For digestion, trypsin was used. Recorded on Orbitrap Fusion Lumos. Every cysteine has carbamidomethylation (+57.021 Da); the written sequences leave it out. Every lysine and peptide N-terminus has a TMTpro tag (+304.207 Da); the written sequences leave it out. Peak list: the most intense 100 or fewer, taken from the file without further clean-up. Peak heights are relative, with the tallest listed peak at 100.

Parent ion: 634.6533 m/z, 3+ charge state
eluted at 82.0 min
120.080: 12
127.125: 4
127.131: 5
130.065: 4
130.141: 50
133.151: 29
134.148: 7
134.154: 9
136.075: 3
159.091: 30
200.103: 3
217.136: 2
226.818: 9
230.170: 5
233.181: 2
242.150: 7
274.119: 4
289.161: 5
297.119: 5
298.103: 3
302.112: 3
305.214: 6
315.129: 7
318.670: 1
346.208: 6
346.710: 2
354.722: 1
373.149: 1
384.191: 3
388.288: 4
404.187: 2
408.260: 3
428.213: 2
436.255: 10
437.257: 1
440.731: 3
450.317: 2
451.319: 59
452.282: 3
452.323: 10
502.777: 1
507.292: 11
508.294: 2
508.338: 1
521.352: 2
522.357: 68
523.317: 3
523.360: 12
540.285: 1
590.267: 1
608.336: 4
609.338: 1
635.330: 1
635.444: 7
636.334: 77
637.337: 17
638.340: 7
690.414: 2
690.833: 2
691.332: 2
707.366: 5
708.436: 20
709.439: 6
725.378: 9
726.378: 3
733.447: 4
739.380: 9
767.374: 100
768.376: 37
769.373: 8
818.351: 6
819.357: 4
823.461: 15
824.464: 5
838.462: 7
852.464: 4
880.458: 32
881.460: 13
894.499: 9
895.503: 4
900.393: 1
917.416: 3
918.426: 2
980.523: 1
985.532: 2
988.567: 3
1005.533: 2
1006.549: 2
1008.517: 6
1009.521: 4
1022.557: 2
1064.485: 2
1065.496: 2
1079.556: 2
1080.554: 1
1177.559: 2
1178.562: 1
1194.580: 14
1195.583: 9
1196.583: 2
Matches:
1. FAN[Deamidated]SLFVNNWDNR, fairly confident
Calculated mass: 1900.9393 Da | Intensity explained: 24% | Bond coverage: 9 of 12 | Neutral mass: 1900.938 Da | Order not shown by the fragments: N3-S4, N12-R13
Explained peaks:
* 289.161 = y2
* 404.187 = y3
* 590.267 = y4
* 818.351 = y6
* 917.416 = y7
* 1064.485 = y8
* 1177.559 = y9
* 452.282 = b1
* 523.317 = b2
* 725.378 = b4
* 838.462 = b5
* 985.532 = b6
* 900.393 = y7-NH3
* 707.366 = b4-H2O
* 120.080 = imm. F
* 159.091 = imm. W
* 305.214 = intact tag
* 127.125 = reporter
* 127.131 = reporter
* 130.141 = reporter
* 133.151 = reporter
* 134.148 = reporter
* 134.154 = reporter
* 726.378 = b4 isotope
* 819.357 = y6 isotope
* 918.426 = y7 isotope
* 1065.496 = y8 isotope
* 1178.562 = y9 isotope